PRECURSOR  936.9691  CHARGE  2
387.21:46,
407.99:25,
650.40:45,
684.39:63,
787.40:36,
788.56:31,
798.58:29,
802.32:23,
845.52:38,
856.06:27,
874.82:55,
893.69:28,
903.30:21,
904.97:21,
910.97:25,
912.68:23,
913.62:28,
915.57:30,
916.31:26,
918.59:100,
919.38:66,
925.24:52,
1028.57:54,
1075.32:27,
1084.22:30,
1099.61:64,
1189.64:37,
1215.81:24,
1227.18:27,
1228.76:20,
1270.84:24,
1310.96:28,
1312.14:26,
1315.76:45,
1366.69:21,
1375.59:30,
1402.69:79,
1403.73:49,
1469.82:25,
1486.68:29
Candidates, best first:
1. GNVSISSEADDNPSLVLR 99%
Elemental formula: C77H129N23O31
Monoisotopic mass: 1871.9225 Da
Mass error: +0.6 ppm
Explained intensity: 44%
Bonds covered: 10 of 17
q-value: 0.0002
Protein's organism: Ceratopteris richardii
Peak labels:
y3 387.21
y6 684.39
y7 798.58
y15^2+ 802.32
b9 845.52
y8 913.62
y9 1028.57
b11 1075.32
y10 1099.61
b12 1189.64
y11 1228.76
y12 1315.76
y13 1402.69
y13 isotope 1403.73
b15-17 1469.82
b15 1486.68

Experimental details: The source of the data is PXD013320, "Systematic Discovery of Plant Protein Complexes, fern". Sample: Ceratopteris richardii. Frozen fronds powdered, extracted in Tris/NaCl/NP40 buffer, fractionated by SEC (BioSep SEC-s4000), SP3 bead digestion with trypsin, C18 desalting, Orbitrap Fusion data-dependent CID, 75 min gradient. The protease here was trypsin. MS/MS acquired on Orbitrap Fusion. Fragments were measured at unit resolution, so match them within 0.5 m/z.